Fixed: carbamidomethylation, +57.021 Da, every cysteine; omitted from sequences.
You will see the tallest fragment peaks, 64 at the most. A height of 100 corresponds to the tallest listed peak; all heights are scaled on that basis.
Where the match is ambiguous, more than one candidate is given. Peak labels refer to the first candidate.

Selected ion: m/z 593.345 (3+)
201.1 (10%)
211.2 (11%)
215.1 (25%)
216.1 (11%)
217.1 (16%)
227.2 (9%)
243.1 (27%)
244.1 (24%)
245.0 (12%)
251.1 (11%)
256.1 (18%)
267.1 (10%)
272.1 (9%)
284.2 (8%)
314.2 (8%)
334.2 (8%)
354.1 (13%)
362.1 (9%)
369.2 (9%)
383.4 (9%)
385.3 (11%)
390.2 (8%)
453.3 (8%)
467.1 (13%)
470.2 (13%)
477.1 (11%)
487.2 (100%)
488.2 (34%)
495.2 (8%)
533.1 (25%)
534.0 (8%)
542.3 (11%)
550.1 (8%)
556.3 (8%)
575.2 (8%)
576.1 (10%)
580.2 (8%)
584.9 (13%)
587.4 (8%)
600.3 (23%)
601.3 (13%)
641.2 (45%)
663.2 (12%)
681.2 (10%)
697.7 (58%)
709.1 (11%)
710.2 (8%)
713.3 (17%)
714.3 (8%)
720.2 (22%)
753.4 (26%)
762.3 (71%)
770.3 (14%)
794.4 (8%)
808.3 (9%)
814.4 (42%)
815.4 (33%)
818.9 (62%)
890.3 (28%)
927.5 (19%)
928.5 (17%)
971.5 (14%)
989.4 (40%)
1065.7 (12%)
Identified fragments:
  390.2 y3 +SKR
  487.2 y4 +P
  600.3 y5 +I
  713.3 y6 +L
  814.4 y7 +T
  927.5 y8 +I
  641.2 y11^2 +SEH
  697.7 y12^2 +L
  762.3 y13^2 +E
  818.9 y14^2 +L
  256.1 b3 +AAL
  385.3 b4 +E
  470.2 y4-17 or a5
  533.1 b10^2 or y9^2
  587.4 parent-18^3
  488.2 y4 iso1
Shortlist:
- AALELSEHITLIPSKR [0.99]
Formula: C79H136N22O24 | Monoisotopic mass: 1777.0098 Da | Intensity explained: 46% | Bond coverage: 10 of 15 | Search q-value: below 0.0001 | Source protein: Uncharacterized protein YdfG (ydfG, P96684) | Location: 87-102 | Species: Bacillus subtilis | Observed mass: 1777.013 Da | Order taken from the database: S6-H8, S14-R16

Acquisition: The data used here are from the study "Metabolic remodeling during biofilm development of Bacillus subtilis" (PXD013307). Taxon: Bacillus subtilis subsp. subtilis NCIB 3610 = ATCC 6051 = DSM 10. Sample details: strain: NCIB 3610; material: pellicle biofilm cells; time: 32 h. Proteins were digested with trypsin. The fragments were produced by HCD. Expect fragment mass errors of up to 0.5 m/z.